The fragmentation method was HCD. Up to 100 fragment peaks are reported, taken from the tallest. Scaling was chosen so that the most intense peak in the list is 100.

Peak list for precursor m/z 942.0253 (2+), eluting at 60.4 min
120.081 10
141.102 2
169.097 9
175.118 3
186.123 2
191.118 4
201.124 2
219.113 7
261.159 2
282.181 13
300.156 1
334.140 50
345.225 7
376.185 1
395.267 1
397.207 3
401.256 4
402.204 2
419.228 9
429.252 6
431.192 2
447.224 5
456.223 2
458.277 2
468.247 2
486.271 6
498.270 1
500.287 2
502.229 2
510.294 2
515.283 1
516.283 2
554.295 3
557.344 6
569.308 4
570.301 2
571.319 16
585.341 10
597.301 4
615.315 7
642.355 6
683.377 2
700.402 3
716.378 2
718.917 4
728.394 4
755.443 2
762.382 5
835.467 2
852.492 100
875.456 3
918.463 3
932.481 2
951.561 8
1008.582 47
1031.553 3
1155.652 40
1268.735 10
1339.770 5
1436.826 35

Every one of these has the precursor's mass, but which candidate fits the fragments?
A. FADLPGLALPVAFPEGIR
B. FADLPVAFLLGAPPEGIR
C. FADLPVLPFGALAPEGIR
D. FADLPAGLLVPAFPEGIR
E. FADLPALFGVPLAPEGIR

E

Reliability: near certain
Peak assignments:
- 175.118: y1+
- 345.225: y3+
- 571.319: y5+
- 642.355: y6+
- 755.443: y7+
- 852.492: y8+
- 951.561: y9+
- 1008.582: y10+
- 1155.652: y11+
- 1268.735: y12+
- 1339.770: y13+
- 1436.826: y14+
- 718.917: y14++
- 219.113: b2+
- 334.140: b3+
- 447.224: b4+
- 615.315: b6+
- 728.394: b7+
- 932.481: b9+
- 1031.553: b10+
- 554.295: y5-NH3+
- 835.467: y8-NH3+
- 597.301: b6-H2O+
- 191.118: a2+
- 419.228: a4+
- 700.402: a7+
- 141.102: int. PA-CO
- 169.097: int. PA
- 261.159: int. LF
- 282.181: int. LPA
- 300.156: int. ADL
- 395.267: int. LPAL
- 397.207: int. ADLP
- 429.252: int. PALF
- 486.271: int. PALFG
- 585.341: int. PALFGV
- 120.081: imm. F